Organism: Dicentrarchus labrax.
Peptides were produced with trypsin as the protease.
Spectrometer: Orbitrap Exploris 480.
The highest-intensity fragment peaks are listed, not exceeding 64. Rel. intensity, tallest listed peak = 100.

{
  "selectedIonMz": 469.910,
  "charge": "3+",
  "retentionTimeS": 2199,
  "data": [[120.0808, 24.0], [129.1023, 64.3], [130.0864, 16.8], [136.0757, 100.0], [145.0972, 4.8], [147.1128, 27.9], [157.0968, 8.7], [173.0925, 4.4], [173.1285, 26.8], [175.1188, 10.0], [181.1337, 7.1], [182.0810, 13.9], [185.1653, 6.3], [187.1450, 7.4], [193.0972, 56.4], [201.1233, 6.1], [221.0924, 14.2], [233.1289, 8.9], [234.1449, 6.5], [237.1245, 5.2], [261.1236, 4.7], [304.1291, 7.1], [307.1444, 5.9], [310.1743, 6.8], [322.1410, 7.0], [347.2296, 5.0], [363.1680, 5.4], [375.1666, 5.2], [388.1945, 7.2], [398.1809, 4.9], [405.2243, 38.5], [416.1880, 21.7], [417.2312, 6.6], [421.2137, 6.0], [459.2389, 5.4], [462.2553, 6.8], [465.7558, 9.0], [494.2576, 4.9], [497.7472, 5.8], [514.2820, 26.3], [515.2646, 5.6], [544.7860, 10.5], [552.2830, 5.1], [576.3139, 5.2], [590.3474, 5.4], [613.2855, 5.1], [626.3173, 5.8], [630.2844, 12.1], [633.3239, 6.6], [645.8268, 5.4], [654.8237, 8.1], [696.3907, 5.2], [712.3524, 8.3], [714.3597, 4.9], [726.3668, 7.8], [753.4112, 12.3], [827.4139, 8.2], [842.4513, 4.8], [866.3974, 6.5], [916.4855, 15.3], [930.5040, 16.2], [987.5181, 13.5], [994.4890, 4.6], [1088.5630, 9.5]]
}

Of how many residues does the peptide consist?
It has 12 residues.

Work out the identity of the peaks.
a2 129.1023, y1-NH3 130.0864, imm. Y 136.0757, int. TA-CO 145.0972, y1 147.1128, b2 157.0968, int. TA 173.0925, int. SL-CO 173.1285, int. GY-CO 193.0972, int. SL 201.1233, int. GY 221.0924, int. GYT-H2O 304.1291, int. GYT 322.1410, y3 347.2296, b4 421.2137, y4 462.2553, y8++ 494.2576, y9++ 544.7860, y5 590.3474, y10++ 626.3173, y11-H2O++ 645.8268, y11++ 654.8237, y6 753.4112, y7 916.4855, y8 987.5181, y9 1088.5630

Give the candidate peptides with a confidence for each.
{"VGYTAYYKDSLK": "99%"}

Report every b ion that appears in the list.
b2 and b4.